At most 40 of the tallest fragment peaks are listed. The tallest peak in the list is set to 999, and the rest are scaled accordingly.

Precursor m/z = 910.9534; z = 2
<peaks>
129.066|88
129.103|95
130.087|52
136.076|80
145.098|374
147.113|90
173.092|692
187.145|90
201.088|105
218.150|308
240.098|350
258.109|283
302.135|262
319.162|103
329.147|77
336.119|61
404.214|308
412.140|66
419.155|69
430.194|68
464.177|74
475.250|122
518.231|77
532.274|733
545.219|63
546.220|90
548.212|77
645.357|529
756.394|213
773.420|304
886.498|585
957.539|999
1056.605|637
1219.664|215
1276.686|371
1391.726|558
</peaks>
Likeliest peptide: TAEQDGYVALQLGAGEAK
Confidence: near certain, 99%
Competing matches: none found
Mods: none
Calculated mass: 1819.8952 Da
Precursor mass error: -1.6 ppm
Source protein: Large ribosomal subunit protein uL3 (rplC, A1B027)
Order not shown by the fragments: T1-A2, G15-E16
Peak labels:
<peaks>
129.066|88 int. GA
129.103|95 y1-H2O+
130.087|52 y1-NH3+
136.076|80 Y immonium
145.098|374 a2+
147.113|90 y1+
173.092|692 b2+
187.145|90 ?
201.088|105 int. AE
218.150|308 y2+
240.098|350 int. EQ-H2O
258.109|283 int. EQ
302.135|262 b3+
319.162|103 ?
329.147|77 int. AEQ
336.119|61 int. DGY
404.214|308 y4+
412.140|66 ?
419.155|69 ?
430.194|68 b4+
464.177|74 int. QDGY
475.250|122 y5+
518.231|77 ?
532.274|733 y6+
545.219|63 b5+
546.220|90 ?
548.212|77 ?
645.357|529 y7+
756.394|213 y8-NH3+
773.420|304 y8+
886.498|585 y9+
957.539|999 y10+
1056.605|637 y11+
1219.664|215 y12+
1276.686|371 y13+
1391.726|558 y14+
</peaks>

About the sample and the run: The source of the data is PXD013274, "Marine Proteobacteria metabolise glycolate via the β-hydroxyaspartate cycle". In terms of species, the sample is from Paracoccus denitrificans PD1222. The sample: strain: PD1222; material: cells; time: mid-exponential phase; extract: SDS lysate, tryptic peptides (SP3). enzyme=trypsin. The instrument used was Q Exactive.